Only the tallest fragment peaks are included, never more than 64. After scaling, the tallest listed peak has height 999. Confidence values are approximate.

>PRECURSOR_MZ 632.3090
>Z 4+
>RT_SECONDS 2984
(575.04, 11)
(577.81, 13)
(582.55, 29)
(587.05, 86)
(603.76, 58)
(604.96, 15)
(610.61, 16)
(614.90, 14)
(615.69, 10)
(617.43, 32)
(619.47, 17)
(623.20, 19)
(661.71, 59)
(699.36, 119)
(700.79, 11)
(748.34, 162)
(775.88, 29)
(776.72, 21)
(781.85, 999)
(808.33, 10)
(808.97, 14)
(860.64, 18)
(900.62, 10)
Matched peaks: y20+++ (781.85), b6 (661.71), y5 (603.76), y5 M+1 (604.96)
Peptide call: AITFIDNHDTGSTLNHWPFPSR (0.85)
Formula: C114H164N32O34; Matched intensity: 64%; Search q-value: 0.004; Protein match: Alpha-amylase (CHLRE_08g362450v5, A0A2K3DGK5); Residues: 576-597; Protein's organism: Chlamydomonas reinhardtii; Precursor neutral mass: 2525.207 Da; Stretches of unproven order: A1-I2, T3-D6, N7-W17, P18-R22

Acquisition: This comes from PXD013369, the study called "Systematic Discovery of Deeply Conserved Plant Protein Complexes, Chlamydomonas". Species sampled: Chlamydomonas reinhardtii. Sample details: run type: fraction series; material: whole cells; fraction: 50. The protease used was trypsin. Fragmentation: CID. The fragment scans are low resolution (about ±0.5 m/z).